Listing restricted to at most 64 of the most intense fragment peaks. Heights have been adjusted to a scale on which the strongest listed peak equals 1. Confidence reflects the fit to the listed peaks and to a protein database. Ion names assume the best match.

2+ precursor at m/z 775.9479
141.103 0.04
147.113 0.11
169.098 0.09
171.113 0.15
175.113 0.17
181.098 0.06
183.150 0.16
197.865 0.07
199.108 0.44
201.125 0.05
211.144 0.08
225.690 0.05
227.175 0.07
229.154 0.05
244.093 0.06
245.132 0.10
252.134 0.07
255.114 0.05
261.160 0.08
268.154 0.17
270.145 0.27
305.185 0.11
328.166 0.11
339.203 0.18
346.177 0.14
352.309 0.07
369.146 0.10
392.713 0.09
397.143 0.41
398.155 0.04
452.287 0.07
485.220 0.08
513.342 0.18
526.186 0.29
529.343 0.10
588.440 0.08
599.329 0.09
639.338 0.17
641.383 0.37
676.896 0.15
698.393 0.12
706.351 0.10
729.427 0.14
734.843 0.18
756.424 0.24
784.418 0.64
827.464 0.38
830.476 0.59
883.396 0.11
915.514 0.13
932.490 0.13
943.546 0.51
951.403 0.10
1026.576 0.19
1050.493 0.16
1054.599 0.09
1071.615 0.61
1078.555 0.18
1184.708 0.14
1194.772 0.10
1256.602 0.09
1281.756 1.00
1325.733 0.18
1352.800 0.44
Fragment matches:
mz,ion
1281.756,y11
1071.615,y9
830.476,y7
943.546,y8
199.108,b2
1352.800,y12
641.383,y11++
270.145,b3
339.203,int(PIQ)
183.150,int(PI-CO)
171.113,a2
676.896,y12++
729.427,y6
1184.708,y10
529.343,y4
169.098,int(PA)
1054.599,y9-NH3
211.144,int(PI)
252.134,b3-H2O
452.287,int(PIQI)
227.175,int(IL)
181.098,b2-H2O
141.103,int(PA-CO)
Peptide call: TPAPIQITAEQILR - firm
PTMs: none | Monoisotopic mass: 1549.8828 Da | Matched intensity: 49% | Cleavages seen: 8 of 13 | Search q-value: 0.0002 | Measured neutral mass: 1549.881 Da | Residues whose order the peaks leave open: T1-P2, A9-E10, Q11-R14

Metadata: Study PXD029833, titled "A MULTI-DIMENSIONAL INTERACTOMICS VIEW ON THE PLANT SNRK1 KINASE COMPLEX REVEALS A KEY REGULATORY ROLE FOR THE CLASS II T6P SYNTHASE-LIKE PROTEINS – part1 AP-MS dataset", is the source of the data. Sample: Arabidopsis thaliana. Cleavage enzyme: trypsin.